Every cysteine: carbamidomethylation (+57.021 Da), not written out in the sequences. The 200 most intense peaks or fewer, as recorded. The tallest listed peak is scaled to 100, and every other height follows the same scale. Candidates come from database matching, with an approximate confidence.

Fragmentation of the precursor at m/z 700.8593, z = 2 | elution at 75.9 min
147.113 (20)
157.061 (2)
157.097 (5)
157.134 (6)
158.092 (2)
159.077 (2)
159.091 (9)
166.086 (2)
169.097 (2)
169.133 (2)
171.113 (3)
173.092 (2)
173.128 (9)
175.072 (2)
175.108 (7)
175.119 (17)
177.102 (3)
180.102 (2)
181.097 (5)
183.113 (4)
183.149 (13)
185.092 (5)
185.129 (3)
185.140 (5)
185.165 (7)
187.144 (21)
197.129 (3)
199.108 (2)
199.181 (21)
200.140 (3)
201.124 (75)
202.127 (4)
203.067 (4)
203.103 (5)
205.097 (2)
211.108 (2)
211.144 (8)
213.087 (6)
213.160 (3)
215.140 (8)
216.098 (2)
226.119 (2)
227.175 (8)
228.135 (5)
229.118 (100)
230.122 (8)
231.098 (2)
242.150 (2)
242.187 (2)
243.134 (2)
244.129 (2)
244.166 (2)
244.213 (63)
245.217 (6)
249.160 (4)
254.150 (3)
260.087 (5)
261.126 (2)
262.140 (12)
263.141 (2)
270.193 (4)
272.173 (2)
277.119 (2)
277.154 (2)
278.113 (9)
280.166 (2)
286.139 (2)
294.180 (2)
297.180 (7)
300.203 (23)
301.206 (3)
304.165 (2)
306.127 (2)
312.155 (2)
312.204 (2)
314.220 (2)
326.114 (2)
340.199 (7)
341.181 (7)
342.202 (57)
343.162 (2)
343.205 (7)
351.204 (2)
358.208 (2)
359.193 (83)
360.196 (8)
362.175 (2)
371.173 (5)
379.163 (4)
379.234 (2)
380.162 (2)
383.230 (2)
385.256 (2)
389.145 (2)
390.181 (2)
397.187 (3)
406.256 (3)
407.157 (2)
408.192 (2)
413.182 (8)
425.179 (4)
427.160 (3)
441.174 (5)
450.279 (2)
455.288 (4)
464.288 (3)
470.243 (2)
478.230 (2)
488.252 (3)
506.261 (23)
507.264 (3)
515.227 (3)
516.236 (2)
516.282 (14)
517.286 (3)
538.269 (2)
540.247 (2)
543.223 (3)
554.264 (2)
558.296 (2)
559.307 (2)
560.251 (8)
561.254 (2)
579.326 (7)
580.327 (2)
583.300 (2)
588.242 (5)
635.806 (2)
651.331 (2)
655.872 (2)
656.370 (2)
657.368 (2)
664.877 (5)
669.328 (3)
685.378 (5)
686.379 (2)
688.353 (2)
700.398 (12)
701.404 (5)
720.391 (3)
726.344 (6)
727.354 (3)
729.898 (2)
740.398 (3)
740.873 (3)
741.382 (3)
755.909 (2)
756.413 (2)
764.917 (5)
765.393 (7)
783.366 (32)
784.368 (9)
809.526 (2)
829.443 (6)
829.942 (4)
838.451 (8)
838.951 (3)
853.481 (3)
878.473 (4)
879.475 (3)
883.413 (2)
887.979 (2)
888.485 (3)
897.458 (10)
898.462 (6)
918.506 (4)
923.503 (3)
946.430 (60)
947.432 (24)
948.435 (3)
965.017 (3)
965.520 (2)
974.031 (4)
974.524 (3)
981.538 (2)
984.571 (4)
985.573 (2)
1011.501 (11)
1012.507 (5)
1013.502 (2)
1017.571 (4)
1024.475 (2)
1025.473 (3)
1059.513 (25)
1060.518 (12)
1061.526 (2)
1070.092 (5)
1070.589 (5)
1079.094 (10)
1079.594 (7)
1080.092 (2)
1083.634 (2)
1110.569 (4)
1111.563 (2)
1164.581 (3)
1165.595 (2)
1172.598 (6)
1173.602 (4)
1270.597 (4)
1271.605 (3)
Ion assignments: 147.113: y1, 262.140: y2, 359.193: y3, 506.261: y4, 669.328: y5, 726.344: y6, 783.366: y7, 946.430: y8, 1059.513: y9, 1172.598: y10, 229.118: b2, 342.202: b3, 455.288: b4, 244.129: y2-H2O, 341.181: y3-H2O, 488.252: y4-H2O, 211.108: b2-H2O, 201.124: a2, 185.092: int PD-CO, 199.181: int LL-CO, 213.087: int PD, 227.175: int LL, 249.160: int IY-CO, 277.154: int IY, 278.113: int YGG, 408.192: int YFP, 425.179: int GGYF, 441.174: int YGGY, 202.127: a2+i, 230.122: b2+i, 263.141: y2+i, 343.205: b3+i, 360.196: y3+i, 507.264: y4+i, 727.354: y6+i, 784.368: y7+i, 947.432: y8+i, 948.435: y8+2i, 1060.518: y9+i, 1061.526: y9+2i, 1173.602: y10+i
Proposed peptides:
#1 DLLIYGGYFPDK (99%)
Mods: none
Calculated monoisotopic mass: 1399.7024 Da
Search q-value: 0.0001
Protein match: Uncharacterized protein (EHI_166360, C4M7E3)
Stretches of unproven order: D1-L2

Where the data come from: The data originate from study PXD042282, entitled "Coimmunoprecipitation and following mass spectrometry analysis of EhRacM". The sample analysed here came from Entamoeba histolytica HM-1:IMSS. Digestion enzyme: trypsin. Which instrument? Orbitrap Fusion Lumos.